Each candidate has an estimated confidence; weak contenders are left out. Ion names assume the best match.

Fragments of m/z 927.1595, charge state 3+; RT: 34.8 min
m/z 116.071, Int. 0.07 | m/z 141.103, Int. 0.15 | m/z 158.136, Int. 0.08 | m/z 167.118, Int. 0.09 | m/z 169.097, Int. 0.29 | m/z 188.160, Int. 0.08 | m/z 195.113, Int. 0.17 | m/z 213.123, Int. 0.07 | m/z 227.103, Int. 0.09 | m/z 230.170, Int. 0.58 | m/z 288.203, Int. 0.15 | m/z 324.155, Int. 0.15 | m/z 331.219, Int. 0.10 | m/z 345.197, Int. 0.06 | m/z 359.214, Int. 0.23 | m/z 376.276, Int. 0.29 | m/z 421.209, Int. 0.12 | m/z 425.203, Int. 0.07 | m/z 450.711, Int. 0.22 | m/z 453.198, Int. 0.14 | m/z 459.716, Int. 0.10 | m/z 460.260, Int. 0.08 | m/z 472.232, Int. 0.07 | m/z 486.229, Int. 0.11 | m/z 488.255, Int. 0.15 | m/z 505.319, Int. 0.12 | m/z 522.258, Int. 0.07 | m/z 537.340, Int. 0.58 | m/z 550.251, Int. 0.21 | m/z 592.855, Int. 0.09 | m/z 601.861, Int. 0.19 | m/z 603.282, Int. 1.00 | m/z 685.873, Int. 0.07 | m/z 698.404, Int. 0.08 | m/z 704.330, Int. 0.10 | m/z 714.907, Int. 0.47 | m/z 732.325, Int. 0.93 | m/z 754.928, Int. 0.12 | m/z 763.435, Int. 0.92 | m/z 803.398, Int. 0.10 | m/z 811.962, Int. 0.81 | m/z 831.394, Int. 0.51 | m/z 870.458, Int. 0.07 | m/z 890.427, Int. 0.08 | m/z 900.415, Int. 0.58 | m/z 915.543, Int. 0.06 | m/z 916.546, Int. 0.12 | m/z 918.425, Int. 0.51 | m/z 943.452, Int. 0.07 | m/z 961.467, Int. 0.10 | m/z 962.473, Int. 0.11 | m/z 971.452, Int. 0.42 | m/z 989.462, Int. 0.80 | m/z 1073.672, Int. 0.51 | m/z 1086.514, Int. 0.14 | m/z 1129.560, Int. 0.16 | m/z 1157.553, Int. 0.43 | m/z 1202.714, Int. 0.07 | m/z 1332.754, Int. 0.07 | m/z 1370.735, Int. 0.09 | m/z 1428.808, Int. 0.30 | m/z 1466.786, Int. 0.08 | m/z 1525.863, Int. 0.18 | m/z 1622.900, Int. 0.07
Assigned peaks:
376.276 y_1
505.319 y_2
1073.672 y_5
537.340 y_5^2
1202.714 y_6
601.861 y_6^2
1428.808 y_8
714.907 y_8^2
1525.863 y_9
763.435 y_9^2
811.962 y_10^2
359.214 b_1
488.255 b_2
603.282 b_3
732.325 b_4
831.394 b_5
918.425 b_6
989.462 b_7
1086.514 b_8
1157.553 b_9
592.855 y_6-H2O^2
754.928 y_9-NH3^2
900.415 b_6-H2O
971.452 b_7-H2O
1129.560 b_17-NH3^2
331.219 a_1
460.260 a_2
704.330 a_4
803.398 a_5
890.427 a_6
961.467 a_7
141.103 int(AP-CO)
167.118 int(PP-CO)
169.097 int(AP)
195.113 int(PP)
227.103 int(PE)
324.155 int(PPE)
421.209 int(PPPE)
453.198 int(PPEE)
550.251 int(PPPEE)
698.404 int(EPNK(+229.16))
230.170 cleaved tag
962.473 a_7 isotope
Suggested sequence: (+229.16)-EEN(+0.98)EVSAPAPPPEEPNK(+229.16)EK(+229.16)
Confidence: near certain
Mods: a TMT 6/10/11-plex tag on the N-terminus, deamidation on N3, a TMT 6/10/11-plex tag on K17 and a TMT 6/10/11-plex tag on K19; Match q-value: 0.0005; Protein: Myosin-binding protein C, slow-type (Mybpc1, Q6P6L5); Organism: Mus musculus; Neutral mass: 2778.457 Da

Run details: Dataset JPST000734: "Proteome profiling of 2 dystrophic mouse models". Sample organism: Mus musculus. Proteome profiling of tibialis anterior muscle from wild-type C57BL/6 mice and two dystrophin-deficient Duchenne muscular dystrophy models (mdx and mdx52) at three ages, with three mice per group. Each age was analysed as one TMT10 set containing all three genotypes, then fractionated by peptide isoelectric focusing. Proteins were cut into peptides with trypsin. Instrument: Q Exactive; fragmentation: HCD.